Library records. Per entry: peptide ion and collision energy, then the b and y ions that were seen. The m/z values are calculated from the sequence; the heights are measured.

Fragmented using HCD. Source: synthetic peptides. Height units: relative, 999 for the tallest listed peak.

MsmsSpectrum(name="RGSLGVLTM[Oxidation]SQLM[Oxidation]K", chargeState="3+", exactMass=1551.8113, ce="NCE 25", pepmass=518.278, peaks=[(147.113, 101, "y1"), (236.137, 3, "b5++"), (285.672, 47, "b6++"), (294.148, 98, "y2"), (301.162, 4, "b3"), (311.665, 12, "y5++"), (342.214, 69, "b7++"), (385.183, 68, "y6++"), (392.737, 172, "b8++"), (407.232, 79, "y3"), (414.246, 19, "b4"), (435.707, 277, "y7++"), (466.255, 22, "b9++"), (471.267, 274, "b5"), (492.249, 159, "y8++"), (509.771, 25, "b10++"), (535.291, 51, "y4"), (541.783, 6, "y9++"), (570.336, 999, "b6"), (573.800, 32, "b11++"), (622.323, 291, "y5"), (630.342, 49, "b12++"), (683.420, 419, "b7"), (703.860, 16, "b13++"), (769.358, 253, "y6"), (784.468, 64, "b8"), (870.406, 329, "y7"), (931.503, 21, "b9"), (983.490, 50, "y8"), (1018.535, 6, "b10"), (1146.594, 14, "b11"), (1259.678, 2, "b12")])

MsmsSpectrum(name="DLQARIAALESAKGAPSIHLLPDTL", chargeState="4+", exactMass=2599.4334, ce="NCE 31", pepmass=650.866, peaks=[(132.102, 712, "y1"), (229.118, 65, "b2"), (233.150, 208, "y2"), (420.240, 32, "b8++"), (428.214, 25, "b4"), (445.229, 59, "y4"), (476.782, 20, "b9++"), (541.304, 19, "b10++"), (584.315, 26, "b5"), (584.820, 23, "b11++"), (620.338, 21, "b12++"), (635.354, 111, "y19+++"), (644.022, 884, "b19+++"), (673.049, 19, "y20+++"), (681.716, 999, "b20+++"), (712.896, 35, "b14++"), (719.411, 828, "b21+++"), (748.415, 100, "b15++"), (751.762, 32, "b22+++"), (768.436, 38, "b7"), (790.104, 572, "b23+++"), (791.448, 32, "y23+++"), (823.787, 241, "b24+++"), (839.473, 80, "b8"), (840.457, 63, "b17++"), (896.999, 241, "b18++"), (952.557, 54, "b9"), (965.529, 68, "b19++"), (1022.071, 64, "b20++"), (1078.613, 174, "b21++"), (1081.600, 44, "b10"), (1168.632, 20, "b11"), (1239.669, 39, "b12")])

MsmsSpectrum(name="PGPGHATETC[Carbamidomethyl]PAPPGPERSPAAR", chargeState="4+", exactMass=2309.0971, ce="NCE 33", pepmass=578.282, peaks=[(155.081, 139, "b2"), (175.119, 103, "y1"), (252.134, 26, "b3"), (309.156, 31, "b4"), (374.175, 49, "b8++"), (378.872, 218, "y11+++"), (424.698, 74, "b9++"), (434.902, 55, "y13+++"), (446.215, 42, "b5"), (470.752, 43, "y9++"), (488.246, 54, "y14+++"), (504.714, 127, "b10++"), (517.252, 58, "b6"), (519.278, 224, "y10++"), (553.240, 56, "b11++"), (567.804, 942, "y11++"), (588.759, 55, "b12++"), (603.323, 147, "y12++"), (618.299, 23, "b7"), (622.304, 27, "y18+++"), (651.849, 999, "y13++"), (719.348, 105, "y21+++"), (731.865, 100, "y14++"), (738.355, 85, "y22+++"), (747.342, 78, "b8"), (782.388, 57, "y15++"), (848.390, 66, "b9"), (1008.420, 61, "b10")])

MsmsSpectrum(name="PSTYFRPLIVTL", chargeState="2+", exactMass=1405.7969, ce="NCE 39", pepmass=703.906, peaks=[(132.102, 351, "y1"), (185.092, 467, "b2"), (233.150, 999, "y2"), (286.140, 140, "b3"), (332.218, 20, "y3"), (376.690, 122, "b6++"), (425.216, 111, "b7++"), (449.203, 52, "b4"), (481.758, 385, "b8++"), (538.300, 103, "b9++"), (596.271, 35, "b5"), (655.439, 34, "y6"), (752.373, 307, "b6"), (811.540, 92, "y7"), (849.425, 37, "b7"), (958.608, 224, "y8"), (962.509, 630, "b8"), (1075.594, 645, "b9"), (1121.672, 193, "y9"), (1174.662, 188, "b10"), (1222.719, 354, "y10"), (1275.710, 19, "b11"), (1309.751, 467, "y11")])

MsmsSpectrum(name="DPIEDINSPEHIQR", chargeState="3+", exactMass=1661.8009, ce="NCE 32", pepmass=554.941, peaks=[(175.119, 223, "y1"), (213.087, 588, "b2"), (277.164, 135, "y4++"), (303.178, 259, "y2"), (326.171, 230, "b3"), (341.685, 15, "y5++"), (390.212, 420, "y6++"), (416.262, 250, "y3"), (433.728, 279, "y7++"), (455.214, 166, "b4"), (490.749, 340, "y8++"), (547.291, 352, "y9++"), (553.320, 343, "y4"), (570.241, 104, "b5"), (604.805, 549, "y10++"), (624.281, 9, "b11++"), (669.326, 836, "y11++"), (682.363, 144, "y5"), (725.868, 346, "y12++"), (774.394, 12, "y13++"), (779.416, 999, "y6"), (866.448, 412, "y7"), (884.400, 20, "b8"), (980.491, 438, "y8"), (1093.575, 46, "y9"), (1208.602, 57, "y10"), (1337.644, 19, "y11")])

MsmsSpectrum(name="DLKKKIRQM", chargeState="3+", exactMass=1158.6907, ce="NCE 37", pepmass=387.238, peaks=[(150.058, 97, "y1"), (229.118, 30, "b2"), (278.117, 37, "y2"), (307.205, 13, "b5++"), (338.202, 36, "y5++"), (402.250, 174, "y6++"), (434.218, 357, "y3"), (441.798, 21, "b7++"), (466.297, 278, "y7++"), (485.308, 15, "b4"), (547.302, 652, "y4"), (675.397, 999, "y5"), (803.492, 553, "y6"), (931.587, 17, "y7")])

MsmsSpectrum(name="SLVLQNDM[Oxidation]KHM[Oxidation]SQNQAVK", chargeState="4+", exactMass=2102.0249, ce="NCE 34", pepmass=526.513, peaks=[(147.113, 631, "y1"), (159.113, 44, "y3++"), (201.123, 999, "b2"), (246.181, 214, "y2"), (300.192, 122, "b3"), (317.218, 118, "y3"), (461.227, 49, "y8++"), (515.578, 52, "b13+++"), (521.573, 56, "y13+++"), (529.756, 94, "y9++"), (564.259, 96, "y14+++"), (596.279, 70, "b15+++"), (601.954, 252, "y15+++"), (634.977, 59, "y16+++"), (667.321, 125, "y11++"), (687.378, 60, "y6"), (708.834, 72, "b12++"), (724.835, 108, "y12++"), (772.863, 62, "b13++"), (781.856, 369, "y13++"), (845.885, 144, "y14++"), (921.446, 93, "y8"), (1058.505, 103, "y9")])

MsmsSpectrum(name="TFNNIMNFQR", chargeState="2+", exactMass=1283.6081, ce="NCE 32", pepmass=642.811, peaks=[(175.119, 205, "y1"), (249.123, 258, "b2"), (303.178, 107, "y2"), (363.166, 63, "b3"), (450.246, 127, "y3"), (477.209, 115, "b4"), (564.289, 298, "y4"), (590.293, 79, "b5"), (695.329, 999, "y5"), (808.413, 370, "y6"), (922.456, 326, "y7"), (1036.499, 690, "y8")])